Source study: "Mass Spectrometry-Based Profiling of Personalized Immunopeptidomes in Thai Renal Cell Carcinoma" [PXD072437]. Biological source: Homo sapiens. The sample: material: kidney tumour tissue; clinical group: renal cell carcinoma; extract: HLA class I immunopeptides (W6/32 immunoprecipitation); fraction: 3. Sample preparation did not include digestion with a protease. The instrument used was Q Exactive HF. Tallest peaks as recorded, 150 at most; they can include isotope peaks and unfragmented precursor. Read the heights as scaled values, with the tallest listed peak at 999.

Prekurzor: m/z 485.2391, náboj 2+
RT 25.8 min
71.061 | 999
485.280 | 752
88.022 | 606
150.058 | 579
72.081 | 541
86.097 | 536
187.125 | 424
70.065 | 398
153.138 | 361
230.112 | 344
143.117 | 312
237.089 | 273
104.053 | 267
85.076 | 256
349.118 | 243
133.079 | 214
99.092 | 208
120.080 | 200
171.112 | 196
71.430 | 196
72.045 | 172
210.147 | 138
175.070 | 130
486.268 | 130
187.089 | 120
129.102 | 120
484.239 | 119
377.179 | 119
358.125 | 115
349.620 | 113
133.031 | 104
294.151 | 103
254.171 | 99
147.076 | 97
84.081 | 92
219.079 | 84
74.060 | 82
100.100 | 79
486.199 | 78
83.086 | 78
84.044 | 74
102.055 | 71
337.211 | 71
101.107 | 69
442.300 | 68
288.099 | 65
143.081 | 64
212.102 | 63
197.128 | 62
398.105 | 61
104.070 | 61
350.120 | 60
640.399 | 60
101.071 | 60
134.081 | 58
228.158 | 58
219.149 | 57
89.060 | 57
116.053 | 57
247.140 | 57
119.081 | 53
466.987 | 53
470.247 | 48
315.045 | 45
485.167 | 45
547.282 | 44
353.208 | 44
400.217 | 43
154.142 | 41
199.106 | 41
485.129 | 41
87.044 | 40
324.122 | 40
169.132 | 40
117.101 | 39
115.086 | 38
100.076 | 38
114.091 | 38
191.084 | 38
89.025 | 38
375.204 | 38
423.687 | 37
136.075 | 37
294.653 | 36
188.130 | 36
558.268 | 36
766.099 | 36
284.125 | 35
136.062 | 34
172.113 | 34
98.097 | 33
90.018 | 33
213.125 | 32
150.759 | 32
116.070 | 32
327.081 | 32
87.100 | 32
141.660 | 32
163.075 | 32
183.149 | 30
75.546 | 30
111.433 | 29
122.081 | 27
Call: AVTQFVSSM [99%]
Modifications: none
Molecular formula: C42H68N10O14S
Theoretical neutral mass: 968.4637 Da
Explained intensity: 23%
Backbone bonds with an ion: 6 of 8
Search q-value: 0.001
Residues the ladder does not order: A1-V2, T3-Q4
Identified fragments: Imm-V at 72.08 | Imm-T at 74.06 | Imm-Q-NH3 at 84.04 | Imm-Q at 101.07 | Imm-M at 104.05 | Imm-F at 120.08 | a2 at 143.12 | y1 at 150.06 | b2 at 171.11 | b2 iso1 at 172.11 | y2-H2O at 219.08 | y2 at 237.09 | y3 at 324.12 | internal QFV at 375.20 | internal TQF at 377.18 | b4 at 400.22 | b5 at 547.28